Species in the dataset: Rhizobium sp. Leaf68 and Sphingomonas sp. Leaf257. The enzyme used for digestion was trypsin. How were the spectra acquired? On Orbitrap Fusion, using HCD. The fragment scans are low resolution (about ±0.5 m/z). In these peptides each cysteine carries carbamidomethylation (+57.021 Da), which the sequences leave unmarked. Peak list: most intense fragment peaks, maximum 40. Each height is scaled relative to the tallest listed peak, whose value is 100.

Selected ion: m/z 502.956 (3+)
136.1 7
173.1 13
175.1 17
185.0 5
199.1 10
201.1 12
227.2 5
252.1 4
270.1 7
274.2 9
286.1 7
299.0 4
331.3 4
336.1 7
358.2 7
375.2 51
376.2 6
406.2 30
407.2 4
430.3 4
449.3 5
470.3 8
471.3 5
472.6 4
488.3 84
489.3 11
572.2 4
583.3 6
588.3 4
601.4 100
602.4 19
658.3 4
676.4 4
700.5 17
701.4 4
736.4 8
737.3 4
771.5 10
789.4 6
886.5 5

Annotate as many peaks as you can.
m/z 601.4: y5
m/z 488.3: y4
m/z 375.2: y3
m/z 602.4: y5 13C
m/z 175.1: y1
m/z 700.5: y6
m/z 173.1: a2
m/z 201.1: b2
m/z 489.3: y4 13C
m/z 771.5: y7
m/z 274.2: y2
m/z 470.3: y4-H2O
m/z 736.4: b7
m/z 136.1: immonium Y
m/z 270.1: b3-H2O
m/z 358.2: y3-NH3
m/z 376.2: y3 13C
m/z 583.3: y5-H2O
m/z 789.4: b8-H2O
m/z 886.5: y8
m/z 701.4: y6 13C
m/z 430.3: a5
m/z 737.3: b7 13C

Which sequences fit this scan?
LSSLGYDAVLLTVR
How sure: high, 99%